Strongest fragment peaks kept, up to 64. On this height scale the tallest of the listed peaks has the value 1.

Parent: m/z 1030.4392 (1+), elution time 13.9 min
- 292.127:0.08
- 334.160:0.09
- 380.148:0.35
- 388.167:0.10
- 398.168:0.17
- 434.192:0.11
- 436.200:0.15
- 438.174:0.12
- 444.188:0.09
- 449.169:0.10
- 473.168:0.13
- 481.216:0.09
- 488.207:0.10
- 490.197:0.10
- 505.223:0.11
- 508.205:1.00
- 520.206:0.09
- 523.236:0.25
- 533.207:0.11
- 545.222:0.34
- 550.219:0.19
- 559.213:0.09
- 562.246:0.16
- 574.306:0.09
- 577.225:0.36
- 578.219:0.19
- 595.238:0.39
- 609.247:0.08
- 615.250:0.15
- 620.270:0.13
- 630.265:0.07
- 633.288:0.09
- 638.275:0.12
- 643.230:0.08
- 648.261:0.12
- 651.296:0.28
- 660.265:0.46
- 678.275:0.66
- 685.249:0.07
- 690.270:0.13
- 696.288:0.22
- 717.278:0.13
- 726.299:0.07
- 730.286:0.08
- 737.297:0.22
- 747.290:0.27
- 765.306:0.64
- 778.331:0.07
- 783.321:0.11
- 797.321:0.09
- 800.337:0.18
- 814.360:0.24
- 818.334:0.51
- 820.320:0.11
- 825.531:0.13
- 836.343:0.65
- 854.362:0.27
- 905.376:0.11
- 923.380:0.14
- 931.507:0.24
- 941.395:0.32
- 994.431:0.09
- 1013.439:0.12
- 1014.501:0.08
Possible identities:
* SEYQSTSASA: 0.99
Elemental formula: C41H63N11O20
Theoretical neutral mass: 1029.4251 Da
Share of listed intensity explained: 52%
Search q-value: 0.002
Protein match: E3 ubiquitin-protein ligase MARCHF7 (MARCHF7, Q9H992)
Observed mass: 1029.432 Da
Peak assignments:
436.200 y5
523.236 y6 +S
651.296 y7 +Q
814.360 y8 +Y
380.148 b3 +SEY
508.205 b4 +Q
595.238 b5 +S
696.288 b6 +T
783.321 b7 +S
854.362 b8 +A
941.395 b9 +S
505.223 y6-H2O
633.288 y7-H2O
797.321 y8-NH3
577.225 b5-H2O
578.219 b5-NH3
678.275 b6-H2O
765.306 b7-H2O
836.343 b8-H2O
923.380 b9-H2O
292.127 internal-YQ

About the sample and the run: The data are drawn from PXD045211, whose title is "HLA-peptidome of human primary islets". organism=Homo sapiens. Sample conditions: material: pancreatic islets; clinical group: non-diabetic donor; treatment: none (untreated); extract: HLA class I-bound peptides (W6/32 immunoprecipitation). Digestion enzyme: none used. The spectra were recorded on timsTOF SCP.